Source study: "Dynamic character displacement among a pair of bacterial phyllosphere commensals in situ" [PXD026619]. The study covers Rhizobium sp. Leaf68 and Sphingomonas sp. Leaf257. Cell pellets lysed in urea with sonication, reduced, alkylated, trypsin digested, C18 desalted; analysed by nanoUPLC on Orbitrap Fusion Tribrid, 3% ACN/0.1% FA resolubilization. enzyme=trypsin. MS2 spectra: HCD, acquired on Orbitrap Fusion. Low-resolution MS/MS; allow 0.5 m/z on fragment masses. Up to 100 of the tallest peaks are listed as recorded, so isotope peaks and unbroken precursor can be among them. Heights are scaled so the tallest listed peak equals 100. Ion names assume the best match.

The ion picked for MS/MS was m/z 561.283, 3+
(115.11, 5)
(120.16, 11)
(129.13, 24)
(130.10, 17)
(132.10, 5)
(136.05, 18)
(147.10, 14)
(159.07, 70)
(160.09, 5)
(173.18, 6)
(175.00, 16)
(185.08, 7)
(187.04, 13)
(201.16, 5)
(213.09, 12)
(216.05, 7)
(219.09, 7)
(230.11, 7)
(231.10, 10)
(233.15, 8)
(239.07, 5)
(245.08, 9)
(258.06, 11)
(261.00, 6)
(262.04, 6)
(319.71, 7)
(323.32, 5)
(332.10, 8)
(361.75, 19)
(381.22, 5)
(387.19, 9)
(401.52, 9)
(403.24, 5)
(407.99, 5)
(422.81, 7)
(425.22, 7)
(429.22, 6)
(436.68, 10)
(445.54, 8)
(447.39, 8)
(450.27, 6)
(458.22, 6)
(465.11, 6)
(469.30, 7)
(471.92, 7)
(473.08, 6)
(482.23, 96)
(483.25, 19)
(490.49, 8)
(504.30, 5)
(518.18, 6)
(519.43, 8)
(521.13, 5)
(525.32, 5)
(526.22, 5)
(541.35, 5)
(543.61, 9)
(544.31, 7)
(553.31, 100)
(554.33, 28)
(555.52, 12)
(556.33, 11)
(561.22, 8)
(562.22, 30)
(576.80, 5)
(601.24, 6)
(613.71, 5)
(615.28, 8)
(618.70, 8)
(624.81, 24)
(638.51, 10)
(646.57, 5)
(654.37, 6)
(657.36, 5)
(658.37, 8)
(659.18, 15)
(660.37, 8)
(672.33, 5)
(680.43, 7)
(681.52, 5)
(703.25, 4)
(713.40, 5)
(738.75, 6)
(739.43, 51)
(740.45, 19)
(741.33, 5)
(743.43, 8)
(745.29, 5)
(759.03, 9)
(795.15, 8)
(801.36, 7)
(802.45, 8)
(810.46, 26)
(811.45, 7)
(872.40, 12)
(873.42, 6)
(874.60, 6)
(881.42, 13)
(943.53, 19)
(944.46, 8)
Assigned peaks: y1 +R 175.00, y3 +YS 425.22, y3(2+) 213.09, y4 +G 482.23, y5 +A 553.31, y6 +W 739.43, y7 +A 810.46, y8 +A 881.42, b2 +LS 201.16, b5 +KPD 541.35, b6 +P 638.51, b7 +Y 801.36, b7(2+) 401.52, b8 +A 872.40, b8(2+) 436.68, b9 +A 943.53, a2 173.18, immonium Y 136.05, immonium W 159.07, y4 13C 483.25, y5 13C 554.33, y6 13C 740.45, y7 13C 811.45, b8 13C 873.42, b9 13C 944.46
Interpretation: LSKPDPYAAWAGYSR 99%
PTMs: none
Elemental formula: C78H112N20O22
Calculated monoisotopic mass: 1680.8260 Da
Cleavages seen: 10 of 14
Neutral mass: 1680.827 Da
Order not fixed by the main ion series: L1-S2, K3-D5, Y13-S14